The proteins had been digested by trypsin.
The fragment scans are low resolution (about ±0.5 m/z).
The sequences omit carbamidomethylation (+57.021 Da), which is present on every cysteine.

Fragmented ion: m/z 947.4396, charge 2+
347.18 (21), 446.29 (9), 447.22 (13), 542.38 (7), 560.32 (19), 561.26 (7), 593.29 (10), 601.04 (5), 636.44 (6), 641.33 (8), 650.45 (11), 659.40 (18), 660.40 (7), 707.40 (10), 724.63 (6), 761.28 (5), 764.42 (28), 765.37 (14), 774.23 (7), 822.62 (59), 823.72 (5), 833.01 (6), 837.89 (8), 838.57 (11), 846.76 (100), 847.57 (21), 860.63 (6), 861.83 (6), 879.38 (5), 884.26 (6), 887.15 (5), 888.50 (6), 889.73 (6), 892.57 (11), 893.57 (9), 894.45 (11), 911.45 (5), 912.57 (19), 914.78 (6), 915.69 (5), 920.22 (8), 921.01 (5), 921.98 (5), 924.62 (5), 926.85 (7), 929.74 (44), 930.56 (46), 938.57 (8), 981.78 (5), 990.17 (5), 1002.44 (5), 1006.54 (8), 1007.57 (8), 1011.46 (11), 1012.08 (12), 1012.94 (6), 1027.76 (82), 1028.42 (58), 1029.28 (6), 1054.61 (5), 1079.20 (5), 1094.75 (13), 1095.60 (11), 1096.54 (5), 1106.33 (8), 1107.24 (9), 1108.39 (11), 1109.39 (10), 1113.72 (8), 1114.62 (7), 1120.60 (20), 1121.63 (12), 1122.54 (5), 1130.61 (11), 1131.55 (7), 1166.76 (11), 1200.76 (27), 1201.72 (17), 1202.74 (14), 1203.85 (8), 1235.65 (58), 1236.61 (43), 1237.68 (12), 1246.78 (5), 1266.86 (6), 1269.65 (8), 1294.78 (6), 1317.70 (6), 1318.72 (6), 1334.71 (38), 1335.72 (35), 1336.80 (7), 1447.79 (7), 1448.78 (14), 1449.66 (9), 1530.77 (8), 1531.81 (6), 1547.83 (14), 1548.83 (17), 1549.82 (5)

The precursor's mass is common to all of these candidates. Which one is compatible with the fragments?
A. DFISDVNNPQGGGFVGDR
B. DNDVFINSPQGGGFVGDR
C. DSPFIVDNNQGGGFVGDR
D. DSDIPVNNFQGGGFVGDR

C, that is, DSPFIVDNNQGGGFVGDR. How many b and y ions match? 12 for A, 14 for B, 24 for C and 13 for D.

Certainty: 0.99
Ion assignments: y3 = 347.18; y4 = 446.29; b4 = 447.22; b5-H2O = 542.38; b5 = 560.32; b5 M+1 = 561.26; y5 = 593.29; b6-H2O = 641.33; y6 = 650.45; b6 = 659.40; b6 M+1 = 660.40; y7 = 707.40; y14^2+ = 724.63; y8 = 764.42; y8 M+1 = 765.37; y16^2+ = 846.76; b8 = 888.50; y9 = 892.57; parent-H2O^2+ = 938.57; b9 = 1002.44; y10 = 1006.54; y11 = 1120.60; y11 M+1 = 1121.63; b10 = 1130.61; b10 M+1 = 1131.55; y12 = 1235.65; y12 M+1 = 1236.61; y13-NH3 = 1317.70; y13-NH3 M+1 = 1318.72; y13 = 1334.71; y13 M+1 = 1335.72; y14 = 1447.79; b14 = 1448.78; b14 M+1 = 1449.66; b15-NH3 = 1530.77; b15-NH3 M+1 = 1531.81; b15 = 1547.83; b15 M+1 = 1548.83